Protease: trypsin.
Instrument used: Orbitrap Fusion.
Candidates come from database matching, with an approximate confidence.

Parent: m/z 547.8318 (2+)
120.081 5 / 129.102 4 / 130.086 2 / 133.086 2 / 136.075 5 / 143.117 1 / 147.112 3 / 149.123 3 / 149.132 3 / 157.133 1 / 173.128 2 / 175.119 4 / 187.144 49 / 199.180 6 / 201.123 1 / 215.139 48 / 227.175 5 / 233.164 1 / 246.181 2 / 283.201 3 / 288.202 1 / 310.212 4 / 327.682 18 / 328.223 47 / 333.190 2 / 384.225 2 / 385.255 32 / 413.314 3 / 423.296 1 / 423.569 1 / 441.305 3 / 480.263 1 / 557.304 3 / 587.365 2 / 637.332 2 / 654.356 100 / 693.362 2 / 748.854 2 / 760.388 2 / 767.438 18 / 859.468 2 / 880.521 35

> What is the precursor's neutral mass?
1093.649 Da, where the mass equals 2 times (m/z − 1.00728).

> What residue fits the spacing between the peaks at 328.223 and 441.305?
The gap equals 113.082 and corresponds to leucine or isoleucine (L/I), which has a residue mass of 113.084.

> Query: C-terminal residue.
Arginine [R].

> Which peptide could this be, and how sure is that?
TILLPGDPLR
Probability correct: 99%

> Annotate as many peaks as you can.
y1 175.119, y2 288.202, y3 385.255, y5 557.304, y6 654.356, y6^2 327.682, y7 767.438, y7^2 384.225, y8 880.521, b2 215.139, b3 328.223, b4 441.305, y6-NH3 637.332, b3-H2O 310.212, b4-H2O 423.296, a2 187.144, a4 413.314, internal-IL-CO 199.180, internal-IL 227.175

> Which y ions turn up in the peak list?
y1, y2, y3, y5, y6, y7 and y8.

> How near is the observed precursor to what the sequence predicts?
From the calculated m/z, 547.8320, an error of -0.5 ppm follows.

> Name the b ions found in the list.
b2, b3 and b4.